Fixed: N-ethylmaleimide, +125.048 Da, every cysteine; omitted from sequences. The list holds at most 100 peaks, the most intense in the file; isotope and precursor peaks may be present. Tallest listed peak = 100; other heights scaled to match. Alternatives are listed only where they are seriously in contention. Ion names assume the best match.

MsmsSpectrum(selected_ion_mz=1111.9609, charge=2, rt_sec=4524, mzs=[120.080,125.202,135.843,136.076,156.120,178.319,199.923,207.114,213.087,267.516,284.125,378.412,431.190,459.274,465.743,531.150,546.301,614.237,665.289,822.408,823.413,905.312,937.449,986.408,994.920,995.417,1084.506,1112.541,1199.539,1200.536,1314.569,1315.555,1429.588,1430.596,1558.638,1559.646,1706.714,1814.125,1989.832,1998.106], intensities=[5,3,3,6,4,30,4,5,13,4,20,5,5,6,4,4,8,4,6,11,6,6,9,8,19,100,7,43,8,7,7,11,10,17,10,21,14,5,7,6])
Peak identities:
  459.274 y4+
  546.301 y5+ +S
  822.408 y7+ +FE
  937.449 y8+ +D
  1084.506 y9+ +F
  1199.539 y10+ +D
  1314.569 y11+ +D
  1429.588 y12+ +D
  1558.638 y13+ +E
  994.920 y17++
  665.289 b6+
  986.408 y17-NH3++
  207.114 a2+
  284.125 PDA internal
  120.080 imm(F)
  136.076 imm(Y)
  823.413 y7+ iso1
  1200.536 y10+ iso1
  1430.596 y12+ iso1
Peptide: AYPDAFEDDDFDFESGQVR 99%
PTMs: none
Intensity explained: 37%
Backbone bonds with an ion: 10 of 18
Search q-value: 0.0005
Order not shown by the fragments: A1-Y2, P3-F6, F13-E14, G16-R19

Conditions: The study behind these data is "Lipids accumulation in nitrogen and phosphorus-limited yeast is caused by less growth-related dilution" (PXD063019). The study covers Yarrowia lipolytica and Rhodotorula toruloides. Recorded for this sample: strain: IFO0880; material: cells; method: label-free data-dependent acquisition, Orbitrap Fusion Lumos. The enzyme used for digestion was trypsin. Fragmentation = HCD.